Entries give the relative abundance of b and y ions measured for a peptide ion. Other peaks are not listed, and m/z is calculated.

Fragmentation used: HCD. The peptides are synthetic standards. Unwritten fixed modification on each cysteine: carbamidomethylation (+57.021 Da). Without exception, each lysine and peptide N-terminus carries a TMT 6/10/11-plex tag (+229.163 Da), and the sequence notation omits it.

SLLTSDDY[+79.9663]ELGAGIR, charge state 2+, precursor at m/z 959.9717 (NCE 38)
175.119 -> 64.0 "y1"
288.203 -> 12.0 "y2"
317.202 -> 89.0 "b1"
345.224 -> 21.0 "y3"
416.262 -> 16.0 "y4"
430.286 -> 100.0 "b2"
473.283 -> 31.0 "y5"
543.370 -> 71.0 "b3"
586.367 -> 37.0 "y6"
644.418 -> 32.0 "b4"
715.410 -> 6.0 "y7"
731.450 -> 9.0 "b5"
846.477 -> 30.0 "b6"
958.439 -> 44.0 "y8"
961.504 -> 41.0 "b7"
1073.466 -> 33.0 "y9"
1188.493 -> 8.0 "y10"
1204.534 -> 9.0 "b8"
1275.525 -> 17.0 "y11"
1333.576 -> 15.0 "b9"
1376.573 -> 22.0 "y12"
1446.660 -> 5.0 "b10"
1489.657 -> 13.0 "y13"
1503.682 -> 3.0 "b11"
1574.719 -> 2.0 "b12"
1602.741 -> 6.0 "y14"
1631.740 -> 3.0 "b13"
1744.824 -> 5.0 "b14"

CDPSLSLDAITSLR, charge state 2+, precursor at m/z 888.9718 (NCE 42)
175.119 -> 44.0 "y1"
288.203 -> 8.0 "y2"
375.235 -> 7.0 "y3"
390.201 -> 33.0 "b1"
476.283 -> 7.0 "y4"
505.228 -> 100.0 "b2"
589.367 -> 3.0 "y5"
602.281 -> 3.0 "b3"
660.404 -> 60.0 "y6"
689.313 -> 15.0 "b4"
775.431 -> 5.0 "y7"
802.397 -> 12.0 "b5"
889.429 -> 10.0 "b6"
975.547 -> 4.0 "y9"
1002.513 -> 2.0 "b7"
1088.631 -> 2.0 "y10"
1117.540 -> 12.0 "b8"
1175.663 -> 2.0 "y11"
1188.577 -> 5.0 "b9"
1272.716 -> 34.0 "y12"
1387.743 -> 1.0 "y13"

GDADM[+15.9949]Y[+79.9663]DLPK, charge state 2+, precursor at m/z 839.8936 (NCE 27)
287.192 -> 8.0 "b1"
376.276 -> 18.0 "y1"
402.219 -> 59.0 "b2"
473.256 -> 11.0 "b3"
473.328 -> 85.0 "y2"
586.413 -> 100.0 "y3"
588.283 -> 52.0 "b4"
701.440 -> 5.0 "y4"
735.318 -> 3.0 "b5"
944.469 -> 2.0 "y5"
978.348 -> 2.0 "b6"
1091.505 -> 10.0 "y6"
1093.375 -> 31.0 "b7"
1206.459 -> 16.0 "b8"
1277.569 -> 8.0 "y8"

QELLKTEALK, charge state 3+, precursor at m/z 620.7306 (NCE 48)
358.229 -> 66.0 "b1"
376.276 -> 67.0 "y1"
487.271 -> 100.0 "b2"
489.360 -> 22.0 "y2"
535.852 -> 7.0 "b5^2+"
560.397 -> 24.0 "y3"
574.376 -> 3.0 "y6^2+"
586.376 -> 4.0 "b6^2+"
600.355 -> 53.0 "b3"
630.918 -> 2.0 "y7^2+"
650.897 -> 11.0 "b7^2+"
687.460 -> 2.0 "y8^2+"
689.440 -> 9.0 "y4"
713.440 -> 26.0 "b4"
751.982 -> 2.0 "y9^2+"
790.487 -> 17.0 "y5"
1147.745 -> 1.0 "y6"

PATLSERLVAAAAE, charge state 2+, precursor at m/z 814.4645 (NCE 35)
148.060 -> 19.0 "y1"
219.098 -> 18.0 "y2"
398.260 -> 27.0 "b2"
492.787 -> 34.0 "b7^2+"
499.308 -> 17.0 "b3"
598.864 -> 35.0 "b9^2+"
612.392 -> 22.0 "b4"
634.382 -> 36.0 "b10^2+"
669.901 -> 49.0 "b11^2+"
705.419 -> 100.0 "b12^2+"
740.938 -> 67.0 "b13^2+"
800.462 -> 20.0 "y8"
828.466 -> 16.0 "b6"
1016.537 -> 16.0 "y10"
1230.669 -> 29.0 "y12"
1301.706 -> 15.0 "y13"

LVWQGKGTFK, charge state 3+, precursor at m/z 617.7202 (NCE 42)
343.254 -> 100.0 "b1"
376.276 -> 32.0 "y1"
442.323 -> 67.0 "b2"
519.839 -> 4.0 "y5^2+"
523.344 -> 18.0 "y2"
548.350 -> 17.0 "y6^2+"
585.874 -> 4.0 "b6^2+"
612.379 -> 16.0 "y7^2+"
614.384 -> 3.0 "b7^2+"
624.392 -> 8.0 "y3"
628.402 -> 15.0 "b3"
664.908 -> 4.0 "b8^2+"
681.413 -> 29.0 "y4"
705.419 -> 27.0 "y8^2+"
738.442 -> 4.0 "b9^2+"
754.953 -> 15.0 "y9^2+"
756.461 -> 13.0 "b4"
813.482 -> 4.0 "b5"
1095.693 -> 8.0 "y6"
1223.751 -> 3.0 "y7"
1409.831 -> 2.0 "y8"

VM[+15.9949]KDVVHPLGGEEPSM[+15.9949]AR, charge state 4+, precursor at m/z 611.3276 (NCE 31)
175.119 -> 3.1 "y1"
246.156 -> 1.0 "y2"
289.142 -> 6.2 "y5^2+"
329.239 -> 1.0 "b1"
428.590 -> 29.9 "b7^3+"
460.941 -> 9.3 "b8^3+"
474.783 -> 13.4 "b4^2+"
480.223 -> 1.0 "y4"
498.635 -> 18.6 "b9^3+"
517.642 -> 8.2 "b10^3+"
524.317 -> 14.4 "b5^2+"
531.748 -> 2.1 "y10^2+"
536.650 -> 5.2 "b11^3+"
573.852 -> 52.6 "b6^2+"
577.276 -> 24.7 "y5"
579.664 -> 9.3 "b12^3+"
580.274 -> 54.6 "y11^2+"
622.678 -> 17.5 "b13^3+"
642.381 -> 100.0 "b7^2+"
648.804 -> 2.1 "y12^2+"
706.319 -> 9.3 "y6"
747.872 -> 2.1 "y14^2+"
835.361 -> 3.1 "y7"
868.992 -> 1.0 "b12^2+"
892.383 -> 7.2 "y8"
933.513 -> 3.1 "b13^2+"
949.404 -> 52.6 "y9"
1062.488 -> 9.3 "y10"
1146.696 -> 3.1 "b6"
1159.541 -> 7.2 "y11"

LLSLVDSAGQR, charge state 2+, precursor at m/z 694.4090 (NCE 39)
175.119 -> 37.0 "y1"
303.178 -> 3.0 "y2"
343.254 -> 69.0 "b1"
360.199 -> 5.0 "y3"
431.236 -> 6.0 "y4"
456.338 -> 29.0 "b2"
518.268 -> 100.0 "y5"
543.370 -> 25.0 "b3"
633.295 -> 7.0 "y6"
656.454 -> 23.0 "b4"
732.363 -> 7.0 "y7"
755.523 -> 10.0 "b5"
845.448 -> 5.0 "y8"
870.550 -> 28.0 "b6"
932.480 -> 18.0 "y9"
957.582 -> 7.0 "b7"
1028.619 -> 4.0 "b8"
1045.564 -> 22.0 "y10"
1085.640 -> 3.0 "b9"
1213.699 -> 5.0 "b10"

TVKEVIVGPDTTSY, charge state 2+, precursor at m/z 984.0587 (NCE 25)
614.407 -> 56.8 "b7^2+"
642.918 -> 32.1 "b8^2+"
683.288 -> 23.5 "y6"
740.310 -> 100.0 "y7"
748.958 -> 72.9 "b10^2+"
799.482 -> 65.4 "b11^2+"
839.378 -> 30.9 "y8"
850.006 -> 98.8 "b12^2+"
893.522 -> 70.4 "b13^2+"
916.587 -> 18.5 "b4"
1015.655 -> 19.8 "b5"
1128.739 -> 45.7 "b6"
1227.808 -> 74.1 "b7"
1284.829 -> 27.1 "b8"

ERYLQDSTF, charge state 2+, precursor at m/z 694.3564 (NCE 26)
166.086 -> 4.0 "y1"
267.134 -> 6.0 "y2"
359.213 -> 3.0 "b1"
396.234 -> 2.0 "b4^2+"
460.264 -> 6.0 "b5^2+"
515.314 -> 2.0 "b2"
517.777 -> 100.0 "b6^2+"
561.293 -> 16.0 "b7^2+"
611.817 -> 38.0 "b8^2+"
678.377 -> 2.0 "b3"
791.461 -> 2.0 "b4"
919.520 -> 3.0 "b5"
1029.500 -> 3.0 "y8"
1034.547 -> 6.0 "b6"
1121.579 -> 5.0 "b7"
1222.627 -> 3.0 "b8"

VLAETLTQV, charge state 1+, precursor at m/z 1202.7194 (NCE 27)
246.145 -> 2.0 "y2"
329.239 -> 23.0 "b1"
347.193 -> 3.0 "y3"
442.323 -> 30.0 "b2"
513.360 -> 31.0 "b3"
642.402 -> 66.0 "b4"
743.450 -> 76.0 "b5"
856.534 -> 100.0 "b6"
874.488 -> 6.0 "y8"
957.582 -> 91.0 "b7"
1085.640 -> 70.0 "b8"

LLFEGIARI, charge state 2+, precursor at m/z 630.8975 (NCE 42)
132.102 -> 3.0 "y1"
288.203 -> 7.0 "y2"
343.254 -> 91.0 "b1"
359.240 -> 10.0 "y3"
456.338 -> 65.0 "b2"
472.324 -> 2.0 "y4"
529.346 -> 51.0 "y5"
565.350 -> 11.0 "b8^2+"
603.407 -> 39.0 "b3"
658.388 -> 12.0 "y6"
732.449 -> 34.0 "b4"
789.471 -> 100.0 "b5"
805.457 -> 46.0 "y7"
902.555 -> 21.0 "b6"
918.541 -> 38.0 "y8"
973.592 -> 14.0 "b7"

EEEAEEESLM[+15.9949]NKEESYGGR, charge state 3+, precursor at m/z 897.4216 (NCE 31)
359.213 -> 50.0 "b1"
488.255 -> 50.0 "b2"
539.257 -> 100.0 "y5"
617.298 -> 100.0 "b3"
668.300 -> 50.0 "y6"
808.401 -> 50.0 "y12^2+"
817.378 -> 100.0 "b5"
946.420 -> 100.0 "b6"
947.461 -> 50.0 "b12^2+"
1075.463 -> 100.0 "b7"
1076.504 -> 100.0 "b14^2+"
1258.573 -> 50.0 "b18^2+"

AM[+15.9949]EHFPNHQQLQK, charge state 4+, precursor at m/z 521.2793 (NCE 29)
252.671 -> 2.5 "y2^2+"
309.213 -> 5.0 "y3^2+"
357.676 -> 85.0 "b4^2+"
373.242 -> 2.5 "y4^2+"
376.276 -> 55.0 "y1"
403.861 -> 7.5 "b8^3+"
407.902 -> 2.5 "y8^3+"
431.210 -> 37.5 "b5^2+"
437.271 -> 7.5 "y5^2+"
446.547 -> 37.5 "b9^3+"
448.243 -> 2.5 "b2"
489.233 -> 95.0 "b10^3+"
502.611 -> 5.0 "y10^3+"
504.334 -> 87.5 "y2"
526.928 -> 25.0 "b11^3+"
536.758 -> 15.0 "b7^2+"
562.822 -> 5.0 "y7^2+"
569.614 -> 5.0 "b12^3+"
577.285 -> 12.5 "b3"
605.287 -> 40.0 "b8^2+"
611.349 -> 100.0 "y8^2+"
617.418 -> 47.5 "y3"
669.317 -> 20.0 "b9^2+"
684.883 -> 32.5 "y9^2+"
714.344 -> 12.5 "b4"
733.346 -> 12.5 "b10^2+"
745.477 -> 17.5 "y4"
789.888 -> 5.0 "b11^2+"
861.413 -> 5.0 "b5"
873.536 -> 2.5 "y5"